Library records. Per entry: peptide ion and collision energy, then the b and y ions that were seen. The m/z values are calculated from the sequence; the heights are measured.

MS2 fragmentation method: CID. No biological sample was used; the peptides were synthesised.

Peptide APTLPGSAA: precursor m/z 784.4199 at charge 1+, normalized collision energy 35
248.124 [0.005] = y3+
270.145 [0.008] = b3+
305.146 [0.004] = y4+
383.229 [0.036] = b4+
402.198 [1.000] = y5+
480.282 [0.013] = b5+
515.282 [0.128] = y6+
537.303 [0.022] = b6+
616.330 [0.011] = y7+
624.335 [0.096] = b7+
695.372 [0.296] = b8+
713.383 [0.036] = y8+

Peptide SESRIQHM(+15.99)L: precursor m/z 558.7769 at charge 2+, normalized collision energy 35
217.082 [0.017] = b2+
230.611 [0.001] = b4++
272.631 [0.001] = y4++
279.137 [0.187] = y2+
287.153 [0.001] = b5++
304.114 [0.004] = b3+
329.173 [0.003] = y5++
351.182 [0.002] = b6++
407.224 [0.009] = y6++
416.196 [0.231] = y3+
419.712 [0.469] = b7++
450.740 [0.520] = y7++
460.215 [0.078] = b4+
493.230 [1.000] = b8++
515.261 [0.013] = y8++
544.255 [0.031] = y4+
573.299 [0.074] = b5+
657.339 [0.029] = y5+
701.358 [0.460] = b6+
813.440 [0.008] = y6+
838.417 [0.451] = b7+
900.472 [0.047] = y7+
985.452 [0.002] = b8+

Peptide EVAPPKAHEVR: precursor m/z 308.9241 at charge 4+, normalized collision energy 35
175.119 [0.008] = y1+
202.119 [0.001] = y3++
229.118 [0.005] = b2+
247.145 [0.005] = y6+++
270.648 [0.005] = y4++
274.187 [0.020] = y2+
279.496 [0.029] = y7+++
300.155 [0.006] = b3+
306.167 [0.001] = y5++
311.847 [1.000] = y8+++
335.526 [0.312] = y9+++
347.200 [0.002] = b7++
353.526 [0.003] = b10+++
368.549 [0.006] = y10+++
370.214 [0.019] = y6++
397.208 [0.001] = b4+
403.230 [0.016] = y3+
415.730 [0.001] = b8++
418.741 [0.117] = y7++
467.267 [0.002] = y8++
540.289 [0.006] = y4+
552.320 [0.001] = y10++
611.326 [0.007] = y5+

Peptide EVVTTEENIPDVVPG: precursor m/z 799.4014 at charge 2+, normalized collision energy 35
229.118 [0.003] = b2+
272.160 [0.037] = y3+
328.187 [0.031] = b3+
371.229 [0.007] = y4+
429.234 [0.006] = b4+
486.256 [0.011] = y5+
530.282 [0.012] = b5+
583.309 [0.478] = y6+
659.325 [0.031] = b6+
696.393 [0.130] = y7+
788.367 [0.023] = b7+
810.436 [0.004] = y8+
902.410 [0.028] = b8+
939.478 [0.040] = y9+
1015.494 [0.555] = b9+
1068.521 [0.010] = y10+
1112.547 [0.006] = b10+
1169.568 [0.006] = y11+
1227.574 [0.011] = b11+
1270.616 [0.015] = y12+
1326.642 [0.126] = b12+
1369.685 [0.002] = y13+
1425.711 [1.000] = b13+
1468.753 [0.001] = y14+

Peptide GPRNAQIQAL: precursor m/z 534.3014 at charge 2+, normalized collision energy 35
155.081 [0.001] = b2+
203.139 [0.058] = y2+
311.183 [0.016] = b3+
312.664 [0.008] = b6++
331.198 [0.087] = y3+
369.206 [0.037] = b7++
425.226 [0.051] = b4+
433.236 [0.323] = b8++
444.282 [0.070] = y4+
457.264 [0.004] = y8++
468.754 [1.000] = b9++
496.263 [0.024] = b5+
505.791 [0.018] = y9++
572.340 [0.008] = y5+
624.321 [0.105] = b6+
643.377 [0.007] = y6+
737.405 [0.225] = b7+
757.420 [0.009] = y7+
865.464 [0.148] = b8+
913.521 [0.001] = y8+
936.501 [0.012] = b9+

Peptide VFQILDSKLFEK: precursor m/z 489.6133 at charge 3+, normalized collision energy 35
147.113 [0.005] = y1+
212.116 [0.001] = y3++
247.144 [0.111] = b2+
268.658 [0.004] = y4++
276.155 [0.008] = y2+
332.705 [0.002] = y5++
375.203 [0.051] = b3+
376.221 [0.150] = y6++
423.224 [0.015] = y3+
433.735 [0.030] = y7++
466.266 [0.009] = b8++
522.808 [0.008] = b9++
536.308 [0.012] = y4+
546.819 [0.195] = y9++
596.342 [0.005] = b10++
610.848 [1.000] = y10++
664.403 [0.004] = y5+
684.382 [0.313] = y11++
716.398 [0.025] = b6+
751.435 [0.012] = y6+
803.430 [0.004] = b7+
866.462 [0.010] = y7+
931.525 [0.002] = b8+
979.546 [0.007] = y8+
1044.609 [0.002] = b9+
1092.630 [0.001] = y9+

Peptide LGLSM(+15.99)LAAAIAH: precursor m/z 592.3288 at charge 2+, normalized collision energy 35
171.113 [0.011] = b2+
227.114 [0.247] = y2+
277.158 [0.001] = y6++
284.197 [0.095] = b3+
333.700 [0.001] = y7++
340.198 [0.299] = y3+
371.229 [0.075] = b4+
411.235 [0.450] = y4+
450.734 [0.009] = y9++
482.272 [0.757] = y5+
518.264 [0.224] = b5+
535.787 [0.179] = y11++
553.309 [1.000] = y6+
631.348 [0.237] = b6+
666.393 [0.811] = y7+
702.385 [0.244] = b7+
773.423 [0.219] = b8+
813.429 [0.532] = y8+
844.460 [0.321] = b9+
900.461 [0.941] = y9+
957.544 [0.233] = b10+
1013.545 [0.054] = y10+
1028.581 [0.189] = b11+
1070.566 [0.099] = y11+

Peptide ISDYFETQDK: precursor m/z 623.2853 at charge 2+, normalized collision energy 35
201.123 [0.118] = b2+
262.140 [0.082] = y2+
316.150 [0.193] = b3+
384.182 [0.006] = y6++
390.198 [0.069] = y3+
465.714 [0.010] = y7++
479.214 [0.177] = b4+
491.246 [0.379] = y4+
523.227 [0.053] = y8++
566.743 [0.052] = y9++
626.282 [0.001] = b5+
755.325 [0.158] = b6+
767.357 [0.941] = y6+
856.372 [0.038] = b7+
930.420 [0.381] = y7+
984.431 [0.088] = b8+
1045.447 [1.000] = y8+
1099.458 [0.084] = b9+
1132.479 [0.430] = y9+

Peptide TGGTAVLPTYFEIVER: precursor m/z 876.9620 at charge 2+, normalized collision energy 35
304.162 [0.006] = y2+
317.146 [0.003] = b4+
388.183 [0.017] = b5+
403.230 [0.013] = y3+
487.251 [0.073] = b6+
516.314 [0.010] = y4+
577.298 [0.006] = y9++
600.335 [0.117] = b7+
633.840 [0.007] = y10++
645.357 [0.014] = y5+
683.374 [0.003] = y11++
697.388 [0.005] = b8+
718.893 [0.003] = y12++
769.417 [0.005] = y13++
792.425 [0.038] = y6+
798.436 [0.012] = b9+
826.438 [0.003] = y15++
955.488 [0.017] = y7+
961.499 [0.012] = b10+
1056.536 [0.018] = y8+
1108.567 [0.007] = b11+
1153.589 [1.000] = y9+
1237.610 [0.007] = b12+
1266.673 [0.410] = y10+
1350.694 [0.009] = b13+
1365.741 [0.083] = y11+
1436.778 [0.024] = y12+
1449.762 [0.007] = b14+
1537.826 [0.001] = y13+
1578.805 [0.004] = b15+
1594.848 [0.001] = y14+

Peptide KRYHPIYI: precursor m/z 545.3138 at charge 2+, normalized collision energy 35
285.203 [0.028] = b2+
293.166 [0.013] = b4++
295.165 [0.287] = y2+
321.684 [0.011] = y5++
341.693 [0.025] = b5++
398.235 [0.596] = b6++
403.216 [0.012] = y6++
408.249 [0.031] = y3+
448.267 [0.031] = b3+
479.767 [1.000] = b7++
481.266 [0.243] = y7++
505.302 [0.243] = y4+
585.326 [0.369] = b4+
642.361 [0.021] = y5+
682.378 [0.030] = b5+
795.462 [0.405] = b6+
805.424 [0.018] = y6+
958.526 [0.025] = b7+
961.525 [0.025] = y7+

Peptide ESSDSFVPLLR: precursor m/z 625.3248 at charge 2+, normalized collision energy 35
175.119 [0.001] = y1+
217.082 [0.007] = b2+
288.203 [0.013] = y2+
299.208 [0.001] = y5++
304.114 [0.002] = b3+
401.287 [0.067] = y3+
416.258 [0.003] = y7++
419.141 [0.017] = b4+
498.340 [1.000] = y4+
506.173 [0.022] = b5+
517.287 [0.007] = y9++
560.803 [0.003] = y10++
597.408 [0.225] = y5+
653.241 [0.039] = b6+
744.477 [0.125] = y6+
752.310 [0.168] = b7+
831.509 [0.065] = y7+
849.362 [0.002] = b8+
946.536 [0.022] = y8+
962.447 [0.005] = b9+
1033.568 [0.032] = y9+
1075.531 [0.017] = b10+
1120.600 [0.001] = y10+

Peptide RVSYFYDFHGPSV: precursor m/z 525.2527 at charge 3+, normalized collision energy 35
172.108 [0.001] = b3++
205.118 [0.012] = y2+
256.177 [0.004] = b2+
302.171 [0.012] = y3+
322.164 [0.020] = y6++
327.174 [0.059] = b5++
343.209 [0.010] = b3+
359.193 [0.028] = y4+
379.677 [0.089] = y7++
408.706 [0.161] = b6++
461.209 [0.269] = y8++
466.219 [0.095] = b7++
496.251 [0.028] = y5+
506.272 [0.210] = b4+
534.743 [0.027] = y9++
539.753 [0.007] = b8++
608.283 [0.115] = b9++
616.275 [0.003] = y10++
636.793 [0.063] = b10++
643.320 [0.106] = y6+
653.341 [0.442] = b5+
659.791 [0.002] = y11++
685.320 [0.104] = b11++
709.325 [0.002] = y12++
728.836 [1.000] = b12++
758.347 [0.255] = y7+
816.404 [0.050] = b6+
921.410 [0.106] = y8+
931.431 [0.026] = b7+
1068.479 [0.002] = y9+
1078.499 [0.001] = b8+
1215.558 [0.001] = b9+
1272.580 [0.001] = b10+